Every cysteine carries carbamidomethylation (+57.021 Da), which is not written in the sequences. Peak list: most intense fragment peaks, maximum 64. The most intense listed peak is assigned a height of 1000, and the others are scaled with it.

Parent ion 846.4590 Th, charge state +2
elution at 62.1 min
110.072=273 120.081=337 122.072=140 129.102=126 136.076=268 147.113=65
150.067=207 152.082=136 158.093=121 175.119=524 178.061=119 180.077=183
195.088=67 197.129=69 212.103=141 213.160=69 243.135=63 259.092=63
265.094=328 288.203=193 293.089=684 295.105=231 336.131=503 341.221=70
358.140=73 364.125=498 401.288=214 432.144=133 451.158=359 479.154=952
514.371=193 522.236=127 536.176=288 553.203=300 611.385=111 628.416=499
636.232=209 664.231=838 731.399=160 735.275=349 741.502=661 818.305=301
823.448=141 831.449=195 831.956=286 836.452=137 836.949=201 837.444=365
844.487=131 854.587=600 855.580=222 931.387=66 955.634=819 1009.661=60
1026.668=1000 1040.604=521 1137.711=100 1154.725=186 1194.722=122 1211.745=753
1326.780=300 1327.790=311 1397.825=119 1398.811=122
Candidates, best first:
1. (ac)-HDADGQATLLNLLLR, confident
Error: +1.9 ppm
Explained intensity: 45%
Bonds covered: 14 of 14
Protein: 26S proteasome non-ATPase regulatory subunit 3 (PSMD3, O43242)
Precursor neutral mass: 1690.903 Da
Peak identities:
110.072=273[Imm-H] 120.081=337[unknown] 122.072=140[unknown] 129.102=126[unknown] 136.076=268[unknown] 147.113=65[unknown]
150.067=207[unknown] 152.082=136[a(1)] 158.093=121[y(1)-NH3] 175.119=524[y(1)] 178.061=119[unknown] 180.077=183[b(1)]
195.088=67[unknown] 197.129=69[unknown] 212.103=141[unknown] 213.160=69[unknown] 243.135=63[unknown] 259.092=63[unknown]
265.094=328[unknown] 288.203=193[y(2)] 293.089=684[unknown] 295.105=231[b(2)] 336.131=503[unknown] 341.221=70[LLN internal]
358.140=73[unknown] 364.125=498[unknown] 401.288=214[y(3)] 432.144=133[unknown] 451.158=359[unknown] 479.154=952[unknown]
514.371=193[y(4)] 522.236=127[unknown] 536.176=288[unknown] 553.203=300[unknown] 611.385=111[y(5)-NH3] 628.416=499[y(5)]
636.232=209[unknown] 664.231=838[unknown] 731.399=160[unknown] 735.275=349[unknown] 741.502=661[y(6)] 818.305=301[unknown]
823.448=141[unknown] 831.449=195[unknown] 831.956=286[unknown] 836.452=137[unknown] 836.949=201[unknown] 837.444=365[precursor-H2O++]
844.487=131[unknown] 854.587=600[y(7)] 855.580=222[unknown] 931.387=66[unknown] 955.634=819[y(8)] 1009.661=60[unknown]
1026.668=1000[y(9)] 1040.604=521[unknown] 1137.711=100[y(10)-NH3] 1154.725=186[y(10)] 1194.722=122[y(11)-NH3] 1211.745=753[y(11)]
1326.780=300[y(12)] 1327.790=311[y(12) M+1] 1397.825=119[y(13)] 1398.811=122[unknown]

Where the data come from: Sample: Homo sapiens. Proteolytic enzyme: trypsin. Frag. method: HCD.